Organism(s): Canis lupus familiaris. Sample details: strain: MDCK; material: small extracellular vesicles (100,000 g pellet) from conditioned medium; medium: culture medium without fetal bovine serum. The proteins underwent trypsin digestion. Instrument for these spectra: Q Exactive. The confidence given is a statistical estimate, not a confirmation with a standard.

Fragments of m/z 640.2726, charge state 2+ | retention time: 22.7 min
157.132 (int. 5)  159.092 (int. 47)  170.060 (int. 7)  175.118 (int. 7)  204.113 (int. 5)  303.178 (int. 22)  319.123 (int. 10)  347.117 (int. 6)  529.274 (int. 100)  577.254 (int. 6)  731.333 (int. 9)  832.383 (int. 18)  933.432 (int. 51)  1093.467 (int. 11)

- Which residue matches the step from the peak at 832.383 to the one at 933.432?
  The match is threonine (T): gap 101.049, residue mass 101.048.

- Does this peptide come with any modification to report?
  Yep: carbamidomethylation on C2.

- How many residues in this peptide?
  10 residues.

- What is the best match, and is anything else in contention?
  WC(cam)TTSDPEQR (0.99)

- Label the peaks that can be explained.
  529.27 [y4]; 933.43 [y8]; 159.09 [W immonium]; 303.18 [y2]; 832.38 [y7]; 1093.47 [y9]; 319.12 [a2]; 731.33 [y6]; 175.12 [y1]; 347.12 [b2]